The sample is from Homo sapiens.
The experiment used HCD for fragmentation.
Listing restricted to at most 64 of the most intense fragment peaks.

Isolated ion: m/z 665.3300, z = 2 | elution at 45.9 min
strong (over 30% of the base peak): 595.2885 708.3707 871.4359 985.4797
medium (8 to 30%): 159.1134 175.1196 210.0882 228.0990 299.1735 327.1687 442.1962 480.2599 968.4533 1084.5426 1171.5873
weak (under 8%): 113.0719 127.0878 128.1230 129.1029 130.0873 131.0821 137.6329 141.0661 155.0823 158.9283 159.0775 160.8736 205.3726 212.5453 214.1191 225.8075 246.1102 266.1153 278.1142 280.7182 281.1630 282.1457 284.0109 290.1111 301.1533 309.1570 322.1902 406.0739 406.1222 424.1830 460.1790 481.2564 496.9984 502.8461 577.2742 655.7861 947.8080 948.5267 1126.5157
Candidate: GTSVNYLDSAFR 99%
Formula: C58H88N16O20 | From protein: tRNA (guanine(27)-N(2))-dimethyltransferase (TRMT1L, Q7Z2T5) | Species: Homo sapiens | Observed mass: 1328.645 Da | Residues whose order the peaks leave open: G1-T2, S9-A10
Explained peaks: a2+ (131.0821), b2-H2O+ (141.0661), b2+ (159.0775), y1+ (175.1196), internal-VN (214.1191), b3-H2O+ (228.0990), b3+ (246.1102), internal-NY (278.1142), internal-SVN (301.1533), y2+ (322.1902), b4-H2O+ (327.1687), b5-NH3+ (442.1962), y4+ (480.2599), y5-H2O+ (577.2742), y5+ (595.2885), y6+ (708.3707), y7+ (871.4359), y8-NH3+ (968.4533), y8+ (985.4797), y9+ (1084.5426), y10+ (1171.5873)